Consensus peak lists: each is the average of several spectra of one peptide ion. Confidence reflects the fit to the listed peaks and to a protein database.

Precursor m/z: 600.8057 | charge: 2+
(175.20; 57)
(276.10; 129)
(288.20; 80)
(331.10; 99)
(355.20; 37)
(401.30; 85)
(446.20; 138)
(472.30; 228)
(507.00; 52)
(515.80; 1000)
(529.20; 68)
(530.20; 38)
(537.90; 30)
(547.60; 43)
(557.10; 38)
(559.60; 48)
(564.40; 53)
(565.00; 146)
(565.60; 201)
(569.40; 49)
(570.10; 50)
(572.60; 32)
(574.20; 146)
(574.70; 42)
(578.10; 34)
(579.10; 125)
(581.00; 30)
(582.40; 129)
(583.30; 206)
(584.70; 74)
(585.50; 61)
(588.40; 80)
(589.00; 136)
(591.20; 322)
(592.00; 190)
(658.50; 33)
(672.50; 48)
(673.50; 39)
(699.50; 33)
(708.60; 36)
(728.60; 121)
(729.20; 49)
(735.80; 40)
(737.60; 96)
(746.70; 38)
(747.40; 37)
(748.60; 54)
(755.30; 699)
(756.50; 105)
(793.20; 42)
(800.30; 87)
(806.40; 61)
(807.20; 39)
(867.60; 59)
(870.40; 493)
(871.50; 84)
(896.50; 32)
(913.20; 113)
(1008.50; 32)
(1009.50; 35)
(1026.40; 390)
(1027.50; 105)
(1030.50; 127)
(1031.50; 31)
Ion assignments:
175.20: y1 +R
288.20: y2 +I
401.30: y3 +L
529.20: y4 +Q
658.50: y5 +E
755.30: y6 +P
870.40: y7 +D
1030.50: y8 +C(+57.02)
515.80: y8++
331.10: b3 +GLC(+57.02)
446.20: b4 +D
800.30: b7 +PEQ
913.20: b8 +L
1026.40: b9 +I
1008.50: b9-H2O
1009.50: b9-NH3
871.50: y7 iso1
1027.50: b9 iso1
1031.50: y8 iso1
Proposed peptide: GLC(+57.02)DPEQLIR
Conf.: almost certain
Calculated monoisotopic mass: 1199.5969 Da
Bond coverage: 8 of 9
Species: Schizosaccharomyces pombe

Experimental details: Sample origin: Schizosaccharomyces pombe. For these spectra the fragmentation method was CID. Fragment masses are of low resolution, good to about 0.5 m/z.